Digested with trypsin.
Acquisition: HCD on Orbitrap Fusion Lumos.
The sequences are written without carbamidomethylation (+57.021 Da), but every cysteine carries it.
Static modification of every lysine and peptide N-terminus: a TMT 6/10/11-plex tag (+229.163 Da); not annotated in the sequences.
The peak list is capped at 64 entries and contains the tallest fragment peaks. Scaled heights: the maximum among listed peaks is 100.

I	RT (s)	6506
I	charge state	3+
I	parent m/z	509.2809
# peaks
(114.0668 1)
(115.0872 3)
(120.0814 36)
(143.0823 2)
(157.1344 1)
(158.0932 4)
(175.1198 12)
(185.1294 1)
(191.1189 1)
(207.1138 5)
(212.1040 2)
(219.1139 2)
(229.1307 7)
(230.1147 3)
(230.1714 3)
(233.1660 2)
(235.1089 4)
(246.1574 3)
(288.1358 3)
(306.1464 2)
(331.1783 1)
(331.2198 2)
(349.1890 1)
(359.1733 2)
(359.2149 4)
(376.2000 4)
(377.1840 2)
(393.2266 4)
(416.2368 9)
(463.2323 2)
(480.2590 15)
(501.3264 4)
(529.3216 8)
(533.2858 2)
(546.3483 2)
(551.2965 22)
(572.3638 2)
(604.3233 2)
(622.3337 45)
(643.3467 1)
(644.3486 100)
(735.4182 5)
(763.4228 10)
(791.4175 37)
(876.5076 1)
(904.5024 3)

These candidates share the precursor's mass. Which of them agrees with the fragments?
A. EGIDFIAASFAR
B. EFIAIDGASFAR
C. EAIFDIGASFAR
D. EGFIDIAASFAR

Selected: A, EGIDFIAASFAR.

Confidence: 0.99
Explained peaks: 175.1198 y1; 246.1574 y2; 393.2266 y3; 480.2590 y4; 551.2965 y5; 622.3337 y6; 735.4182 y7; 359.2149 b1; 416.2368 b2; 529.3216 b3; 644.3486 b4; 791.4175 b5; 904.5024 b6; 158.0932 y1-NH3; 229.1307 y2-NH3; 376.2000 y3-NH3; 463.2323 y4-NH3; 533.2858 y5-H2O; 604.3233 y6-H2O; 331.2198 a1; 501.3264 a3; 876.5076 a6; 763.4228 prec²⁺; 115.0872 int AA-CO; 143.0823 int AA; 157.1344 int IA-CO; 185.1294 int IA; 191.1189 int FA-CO; 207.1138 int SF-CO; 212.1040 int AAS-H2O; 219.1139 int FA; 230.1147 int AAS; 235.1089 int SF; 288.1358 int ASF-H2O; 306.1464 int ASF; 377.1840 int AASF; 120.0814 immonium F; 230.1714 intact tag